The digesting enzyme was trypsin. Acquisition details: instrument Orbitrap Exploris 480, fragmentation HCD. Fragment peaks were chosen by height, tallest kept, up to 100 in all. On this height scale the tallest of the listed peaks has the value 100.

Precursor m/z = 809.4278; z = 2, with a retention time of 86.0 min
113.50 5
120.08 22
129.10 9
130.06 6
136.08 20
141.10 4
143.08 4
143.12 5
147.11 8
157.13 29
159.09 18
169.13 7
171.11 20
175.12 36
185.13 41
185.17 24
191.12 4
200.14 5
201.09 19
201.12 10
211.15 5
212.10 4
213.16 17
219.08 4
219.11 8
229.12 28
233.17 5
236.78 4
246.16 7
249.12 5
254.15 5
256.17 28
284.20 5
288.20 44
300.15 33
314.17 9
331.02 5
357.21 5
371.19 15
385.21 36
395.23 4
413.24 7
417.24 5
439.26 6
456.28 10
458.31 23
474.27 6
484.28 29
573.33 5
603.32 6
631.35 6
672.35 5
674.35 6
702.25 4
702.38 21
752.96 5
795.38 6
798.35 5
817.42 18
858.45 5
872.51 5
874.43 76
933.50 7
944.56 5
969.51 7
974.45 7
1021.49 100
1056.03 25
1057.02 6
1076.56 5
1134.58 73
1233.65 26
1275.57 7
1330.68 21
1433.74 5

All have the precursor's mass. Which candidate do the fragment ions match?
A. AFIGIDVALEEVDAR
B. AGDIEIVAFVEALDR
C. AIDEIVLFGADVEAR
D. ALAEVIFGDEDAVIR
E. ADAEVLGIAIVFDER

D, namely ALAEVIFGDEDAVIR. b and y ions that find a matching peak: 3 for A, 5 for B, 7 for C, 13 for D and 1 for E.

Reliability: 0.99
Assigned peaks:
m/z 175.12: y1
m/z 288.20: y2
m/z 458.31: y4
m/z 573.33: y5
m/z 702.38: y6
m/z 874.43: y8
m/z 1021.49: y9
m/z 1134.58: y10
m/z 1233.65: y11
m/z 185.13: b2
m/z 256.17: b3
m/z 385.21: b4
m/z 484.28: b5
m/z 157.13: a2
m/z 357.21: a4
m/z 456.28: a5
m/z 143.12: int. AV-28
m/z 171.11: int. AV
m/z 185.17: int. VI-28
m/z 201.09: int. AE
m/z 201.12: int. EV-28
m/z 213.16: int. VI
m/z 229.12: int. EV
m/z 284.20: int. AVI
m/z 300.15: int. AEV
m/z 314.17: int. LAE
m/z 413.24: int. LAEV
m/z 120.08: imm(F)